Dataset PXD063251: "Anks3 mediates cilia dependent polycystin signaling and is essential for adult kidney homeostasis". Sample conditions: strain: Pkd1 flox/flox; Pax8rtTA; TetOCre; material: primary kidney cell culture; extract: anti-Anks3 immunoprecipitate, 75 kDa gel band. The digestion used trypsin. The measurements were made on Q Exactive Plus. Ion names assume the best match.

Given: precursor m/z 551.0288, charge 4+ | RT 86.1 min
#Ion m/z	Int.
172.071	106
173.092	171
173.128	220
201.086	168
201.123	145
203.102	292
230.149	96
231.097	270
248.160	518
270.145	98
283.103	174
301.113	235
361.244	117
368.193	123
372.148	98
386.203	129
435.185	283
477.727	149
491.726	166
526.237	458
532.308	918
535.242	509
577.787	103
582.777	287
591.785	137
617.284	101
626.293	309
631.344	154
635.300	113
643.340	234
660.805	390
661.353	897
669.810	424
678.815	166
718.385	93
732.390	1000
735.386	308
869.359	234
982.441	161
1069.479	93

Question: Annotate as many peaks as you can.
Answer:
248.160: y2
361.244: y3
532.308: y5
661.353: y6
732.390: y7
231.097: b2
869.359: b7
435.185: b7²⁺
982.441: b8
491.726: b8²⁺
1069.479: b9
535.242: b9²⁺
591.785: b10²⁺
635.300: b11²⁺
678.815: b12²⁺
230.149: y2-H2O
643.340: y6-H2O
526.237: b9-H2O²⁺
582.777: b10-H2O²⁺
626.293: b11-H2O²⁺
669.810: b12-H2O²⁺
203.102: a2
172.071: int. GN
173.092: int. AE-CO
173.128: int. IS-CO
201.086: int. AE
201.123: int. IS
283.103: int. EGN-H2O
301.113: int. EGN
372.148: int. AEGN
386.203: int. GNIT

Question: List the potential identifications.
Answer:
  TEKEEDHISISSLAEGNITK (prob. 99%)

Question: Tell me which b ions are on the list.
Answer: b2, b7, b8, b9, b10, b11 and b12.

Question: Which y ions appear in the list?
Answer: y2, y3, y5, y6 and y7.

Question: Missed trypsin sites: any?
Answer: The missed-cleavage count is 1, with no cut after K3.

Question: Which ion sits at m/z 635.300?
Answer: What appears at m/z 635.300 is b11²⁺, namely the first 11 residues (TEKEEDHISIS), charge 2+.